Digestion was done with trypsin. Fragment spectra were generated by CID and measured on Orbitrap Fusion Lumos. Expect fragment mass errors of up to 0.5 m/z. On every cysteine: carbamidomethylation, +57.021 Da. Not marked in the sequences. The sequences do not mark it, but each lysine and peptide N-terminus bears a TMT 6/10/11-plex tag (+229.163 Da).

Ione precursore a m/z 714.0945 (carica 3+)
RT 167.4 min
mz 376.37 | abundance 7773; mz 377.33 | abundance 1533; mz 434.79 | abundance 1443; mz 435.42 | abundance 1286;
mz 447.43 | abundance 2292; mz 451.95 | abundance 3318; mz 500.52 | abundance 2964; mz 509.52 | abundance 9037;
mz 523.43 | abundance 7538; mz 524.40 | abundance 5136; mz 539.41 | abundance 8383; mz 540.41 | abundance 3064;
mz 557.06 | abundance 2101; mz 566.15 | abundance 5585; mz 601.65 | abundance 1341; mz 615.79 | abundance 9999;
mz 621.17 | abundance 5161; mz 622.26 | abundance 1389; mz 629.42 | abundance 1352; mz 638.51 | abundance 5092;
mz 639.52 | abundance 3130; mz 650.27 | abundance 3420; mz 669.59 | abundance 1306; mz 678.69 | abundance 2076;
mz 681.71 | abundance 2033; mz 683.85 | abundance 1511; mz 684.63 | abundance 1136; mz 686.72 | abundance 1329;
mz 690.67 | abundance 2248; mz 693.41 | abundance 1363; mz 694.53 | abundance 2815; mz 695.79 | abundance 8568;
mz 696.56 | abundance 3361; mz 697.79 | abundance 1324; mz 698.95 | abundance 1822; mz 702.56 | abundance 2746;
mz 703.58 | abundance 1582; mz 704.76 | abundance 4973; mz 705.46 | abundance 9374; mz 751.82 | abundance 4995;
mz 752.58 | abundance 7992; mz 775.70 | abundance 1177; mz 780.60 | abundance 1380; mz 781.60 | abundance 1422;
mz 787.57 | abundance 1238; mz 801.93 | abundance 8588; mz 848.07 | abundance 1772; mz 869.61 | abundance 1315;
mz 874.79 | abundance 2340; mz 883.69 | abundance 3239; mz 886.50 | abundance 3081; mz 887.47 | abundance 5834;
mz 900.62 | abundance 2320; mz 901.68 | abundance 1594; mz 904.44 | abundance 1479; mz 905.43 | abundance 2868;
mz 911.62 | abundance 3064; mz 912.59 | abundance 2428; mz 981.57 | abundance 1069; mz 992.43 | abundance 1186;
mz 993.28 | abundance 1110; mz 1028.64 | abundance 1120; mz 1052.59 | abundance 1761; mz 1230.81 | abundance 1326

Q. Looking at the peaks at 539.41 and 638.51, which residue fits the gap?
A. A difference of 99.10 is observed; it matches valine (V), residue mass 99.07.

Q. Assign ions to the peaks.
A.
m/z 376.37: y1 +K
m/z 539.41: y2 +Y
m/z 638.51: y3 +V
m/z 911.62: y5 +CL
m/z 787.57: b3 +KVT
m/z 451.95: b4^2 +D
m/z 509.52: b5^2 +D
m/z 566.15: b6^2 +L
m/z 615.79: b7^2 +V
m/z 695.79: b8^2 +C
m/z 801.93: b10^2 +LV
m/z 669.59: b2-17
m/z 557.06: b6-18^2
m/z 686.72: b2 or b8-18^2
m/z 377.33: y1 M+1
m/z 540.41: y2 M+1

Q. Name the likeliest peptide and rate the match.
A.
- KVTDDLVCLVYK	high

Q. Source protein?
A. Signal recognition particle 9 kDa protein (SRP9, P49458), residues 41 to 52.

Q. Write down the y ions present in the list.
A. y1, y2, y3 and y5.

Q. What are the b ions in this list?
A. b3, b4, b5, b6, b7, b8 and b10.

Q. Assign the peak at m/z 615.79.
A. The ion observed at m/z 615.79 is b7^2. It represents the first 7 residues (KVTDDLV), charge 2+.